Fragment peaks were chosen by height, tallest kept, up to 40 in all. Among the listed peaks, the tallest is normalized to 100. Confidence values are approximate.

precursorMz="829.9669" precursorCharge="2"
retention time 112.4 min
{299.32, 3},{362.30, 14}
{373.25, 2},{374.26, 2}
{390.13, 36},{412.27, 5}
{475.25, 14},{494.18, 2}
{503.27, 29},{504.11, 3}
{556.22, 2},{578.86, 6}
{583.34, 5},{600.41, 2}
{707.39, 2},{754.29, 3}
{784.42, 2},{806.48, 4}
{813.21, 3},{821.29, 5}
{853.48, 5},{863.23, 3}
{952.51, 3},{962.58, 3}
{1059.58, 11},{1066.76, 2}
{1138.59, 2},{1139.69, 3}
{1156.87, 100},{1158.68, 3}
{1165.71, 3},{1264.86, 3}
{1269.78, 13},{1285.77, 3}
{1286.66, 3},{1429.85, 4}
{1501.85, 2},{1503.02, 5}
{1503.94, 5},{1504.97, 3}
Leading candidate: (tmt)-C(cam)LPPGVVNVVYGR (almost certain)
Modified residues: a TMT 6/10/11-plex tag on the N-terminus and carbamidomethylation on C1
Calculated mass: 1657.9177 Da
Precursor mass error: +0.9 ppm
Matched intensity: 81%
Backbone bonds with an ion: 10 of 12
Order taken from the database: Y11-R13
Fragment annotation:
362.30,a1
390.13,b1
475.25,a2
494.18,y4
503.27,b2
504.11,b2 iso1
578.86,y11^2
600.41,b3
707.39,y6
754.29,b5
806.48,y7
853.48,b6
952.51,b7
962.58,y9
1059.58,y10
1066.76,b8
1138.59,y11-H2O
1139.69,y11-NH3
1156.87,y11
1165.71,b9
1264.86,b10
1269.78,y12

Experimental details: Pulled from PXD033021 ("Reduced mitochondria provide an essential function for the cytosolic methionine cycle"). Material from Paratrimastix pyriformis was analysed. Sample conditions: material: cells; tmt channels: differential centrifugation subcellular fractions (LOPIT). The digestion used trypsin. Instrument and fragmentation method: Orbitrap Fusion, CID. Low-resolution MS/MS; allow 0.5 m/z on fragment masses.